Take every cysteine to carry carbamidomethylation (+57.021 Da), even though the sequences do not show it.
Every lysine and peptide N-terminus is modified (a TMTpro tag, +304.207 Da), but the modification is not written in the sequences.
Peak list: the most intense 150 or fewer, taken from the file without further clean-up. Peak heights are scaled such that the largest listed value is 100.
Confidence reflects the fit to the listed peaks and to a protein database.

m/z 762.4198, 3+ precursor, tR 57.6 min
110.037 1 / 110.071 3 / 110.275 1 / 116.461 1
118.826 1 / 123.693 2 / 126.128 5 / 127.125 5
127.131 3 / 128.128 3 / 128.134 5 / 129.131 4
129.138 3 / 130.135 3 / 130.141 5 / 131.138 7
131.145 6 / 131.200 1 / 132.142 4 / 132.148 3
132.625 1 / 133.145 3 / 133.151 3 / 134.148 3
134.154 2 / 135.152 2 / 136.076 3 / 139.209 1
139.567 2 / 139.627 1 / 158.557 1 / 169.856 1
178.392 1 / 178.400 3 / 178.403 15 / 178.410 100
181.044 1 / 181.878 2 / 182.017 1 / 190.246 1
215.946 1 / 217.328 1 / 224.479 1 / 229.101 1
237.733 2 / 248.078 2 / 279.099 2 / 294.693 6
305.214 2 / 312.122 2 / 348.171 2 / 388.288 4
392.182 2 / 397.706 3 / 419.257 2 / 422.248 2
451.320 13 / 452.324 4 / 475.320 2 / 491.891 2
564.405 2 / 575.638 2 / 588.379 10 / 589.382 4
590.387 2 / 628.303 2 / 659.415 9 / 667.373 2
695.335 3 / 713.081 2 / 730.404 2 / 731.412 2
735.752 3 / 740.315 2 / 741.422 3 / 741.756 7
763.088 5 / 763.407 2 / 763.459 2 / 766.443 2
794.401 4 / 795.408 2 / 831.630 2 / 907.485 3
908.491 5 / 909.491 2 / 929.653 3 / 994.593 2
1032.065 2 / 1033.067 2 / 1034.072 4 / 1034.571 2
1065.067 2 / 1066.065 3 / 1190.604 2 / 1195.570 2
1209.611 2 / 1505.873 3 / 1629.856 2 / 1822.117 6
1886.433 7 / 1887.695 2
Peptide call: NM[Oxidation]EVLYDSLQLAHK
Confidence in the match: near certain
Modified residues: oxidation on M2; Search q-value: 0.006; Precursor neutral mass: 2284.238 Da
Identified fragments: 110.071 imm. H, 126.128 reporter ion, 127.125 reporter ion, 127.131 reporter ion, 128.128 reporter ion, 128.134 reporter ion, 129.131 reporter ion, 129.138 reporter ion, 130.135 reporter ion, 130.141 reporter ion, 131.138 reporter ion, 131.145 reporter ion, 132.142 reporter ion, 132.148 reporter ion, 133.145 reporter ion, 133.151 reporter ion, 134.148 reporter ion, 134.154 reporter ion, 135.152 reporter ion, 136.076 imm. Y, 294.693 y2 2+, 305.214 intact tag, 419.257 b1, 451.320 y1, 452.324 y1 isotope, 588.379 y2, 589.382 y2 isotope, 590.387 y2 2nd isotope, 659.415 y3, 695.335 b3, 730.404 b4-CH4SO, 731.412 b4-CH4SO isotope, 794.401 b4, 795.408 b4 isotope, 907.485 b5

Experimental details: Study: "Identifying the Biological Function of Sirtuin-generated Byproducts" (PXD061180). The sample material stems from Homo sapiens. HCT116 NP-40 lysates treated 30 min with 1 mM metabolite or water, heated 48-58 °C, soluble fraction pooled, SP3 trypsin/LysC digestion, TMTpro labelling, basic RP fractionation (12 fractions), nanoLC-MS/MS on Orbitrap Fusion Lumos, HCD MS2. Sample conditions: strain: HCT116; material: cell lysate; extract: soluble fraction after 48-58 °C heat gradient; multiplexed treatments: water control, O-acetyl-ADP-ribose, ADP-ribose, nicotinamide, NAD, AMP (1 mM each). The proteins had been digested by trypsin. Instrument: Orbitrap Fusion Lumos (fragmentation by HCD).